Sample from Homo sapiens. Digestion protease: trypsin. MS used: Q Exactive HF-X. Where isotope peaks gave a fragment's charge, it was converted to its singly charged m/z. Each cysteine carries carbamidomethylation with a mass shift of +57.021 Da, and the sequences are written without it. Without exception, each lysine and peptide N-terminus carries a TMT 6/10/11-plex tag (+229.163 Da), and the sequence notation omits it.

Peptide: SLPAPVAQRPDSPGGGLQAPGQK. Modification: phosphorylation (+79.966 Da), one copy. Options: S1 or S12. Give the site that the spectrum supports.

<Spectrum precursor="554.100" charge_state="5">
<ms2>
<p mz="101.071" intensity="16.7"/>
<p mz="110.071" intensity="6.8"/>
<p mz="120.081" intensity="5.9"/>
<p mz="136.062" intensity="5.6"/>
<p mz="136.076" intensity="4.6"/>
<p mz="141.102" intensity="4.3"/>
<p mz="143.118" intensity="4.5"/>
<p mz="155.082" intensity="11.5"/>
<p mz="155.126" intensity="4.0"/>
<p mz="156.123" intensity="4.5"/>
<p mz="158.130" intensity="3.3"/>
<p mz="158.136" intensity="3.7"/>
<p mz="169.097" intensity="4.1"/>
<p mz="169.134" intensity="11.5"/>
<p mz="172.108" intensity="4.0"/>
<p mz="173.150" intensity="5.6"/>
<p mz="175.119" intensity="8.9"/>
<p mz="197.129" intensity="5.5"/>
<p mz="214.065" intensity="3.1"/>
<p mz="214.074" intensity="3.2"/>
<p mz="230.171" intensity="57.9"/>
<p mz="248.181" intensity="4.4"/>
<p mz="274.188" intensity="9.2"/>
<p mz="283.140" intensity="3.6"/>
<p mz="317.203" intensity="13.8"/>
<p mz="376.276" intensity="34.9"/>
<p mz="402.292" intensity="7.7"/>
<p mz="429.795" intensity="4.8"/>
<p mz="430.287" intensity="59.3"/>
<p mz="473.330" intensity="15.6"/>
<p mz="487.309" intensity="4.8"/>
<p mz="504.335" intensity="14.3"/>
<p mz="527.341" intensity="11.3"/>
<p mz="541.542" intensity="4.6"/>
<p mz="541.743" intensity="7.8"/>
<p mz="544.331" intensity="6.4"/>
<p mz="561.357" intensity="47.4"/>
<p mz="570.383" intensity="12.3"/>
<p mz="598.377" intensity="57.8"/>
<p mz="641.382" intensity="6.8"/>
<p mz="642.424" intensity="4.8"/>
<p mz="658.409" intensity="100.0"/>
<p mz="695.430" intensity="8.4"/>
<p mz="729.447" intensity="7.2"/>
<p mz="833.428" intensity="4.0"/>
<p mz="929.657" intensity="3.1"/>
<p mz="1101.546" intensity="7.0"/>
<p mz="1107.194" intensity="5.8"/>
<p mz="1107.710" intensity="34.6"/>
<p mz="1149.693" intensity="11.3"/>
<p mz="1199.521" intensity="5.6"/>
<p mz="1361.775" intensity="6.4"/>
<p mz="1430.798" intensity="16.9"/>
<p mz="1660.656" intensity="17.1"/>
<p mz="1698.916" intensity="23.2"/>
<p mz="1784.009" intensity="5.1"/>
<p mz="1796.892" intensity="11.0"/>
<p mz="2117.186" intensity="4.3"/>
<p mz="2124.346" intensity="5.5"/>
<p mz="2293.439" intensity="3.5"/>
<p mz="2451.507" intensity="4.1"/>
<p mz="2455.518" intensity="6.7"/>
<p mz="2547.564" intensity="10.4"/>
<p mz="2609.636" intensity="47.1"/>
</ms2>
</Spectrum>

So it is S12: SLPAPVAQRPDS(ph)PGGGLQAPGQK. Ion(s) b1 at 317.203, b2 at 430.287 and b4 at 598.377: match for S12, no match for S1.

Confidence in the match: high
Fragment ions: 376.276 is y1, 504.335 is y2, 561.357 is y3, 658.409 is y4, 729.447 is y5, 317.203 is b1, 430.287 is b2, 527.341 is b3, 598.377 is b4, 695.430 is b5, 1149.693 is b9, 1361.775 is b11, 1796.892 is b16, 487.309 is y2-NH3, 544.331 is y3-NH3, 641.382 is y4-NH3, 1430.798 is b12-H3PO4, 1698.916 is b16-H3PO4, 402.292 is a2, 570.383 is a4, 141.102 is PA-CO internal, 155.082 is PG internal, 169.097 is PA internal, 169.134 is PV-CO internal, 197.129 is PV internal, 283.140 is PGQ internal, 101.071 is immonium Q, 230.171 is tag ion